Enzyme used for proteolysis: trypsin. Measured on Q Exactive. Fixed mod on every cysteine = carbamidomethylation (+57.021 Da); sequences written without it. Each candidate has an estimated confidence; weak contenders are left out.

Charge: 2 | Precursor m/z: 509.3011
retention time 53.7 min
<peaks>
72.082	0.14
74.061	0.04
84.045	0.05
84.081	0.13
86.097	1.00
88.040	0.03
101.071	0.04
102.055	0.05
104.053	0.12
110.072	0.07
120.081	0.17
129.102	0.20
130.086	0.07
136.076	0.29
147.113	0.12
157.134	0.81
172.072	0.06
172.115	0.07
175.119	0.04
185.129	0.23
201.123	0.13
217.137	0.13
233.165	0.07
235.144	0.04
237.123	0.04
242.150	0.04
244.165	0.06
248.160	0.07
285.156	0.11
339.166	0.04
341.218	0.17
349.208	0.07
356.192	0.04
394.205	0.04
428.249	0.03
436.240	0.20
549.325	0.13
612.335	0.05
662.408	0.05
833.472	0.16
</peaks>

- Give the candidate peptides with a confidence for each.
  ALGNLISTTK 99%

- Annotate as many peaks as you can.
    86.097 immonium L/I
  157.134 a2
  185.129 b2
  129.102 y1-H2O
  436.240 y4
  341.218 internal NLI
  833.472 y8
  201.123 internal IS
  84.081 immonium K-NH3
  549.325 y5
  147.113 y1
  285.156 internal LGN
  349.208 y3
  130.086 y1-NH3
  248.160 y2
  172.072 internal GN
  662.408 y6
  356.192 b4
  339.166 b4-NH3
  242.150 b3
  74.061 immonium T
  428.249 internal NLIS

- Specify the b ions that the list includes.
  b2, b3 and b4.

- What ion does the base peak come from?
  Identity of m/z 86.097: immonium L/I - the immonium ion of leucine or isoleucine.

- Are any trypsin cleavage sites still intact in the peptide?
  There are none.

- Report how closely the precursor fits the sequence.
  The error is +1.0 ppm, given a calculated m/z of 509.3006.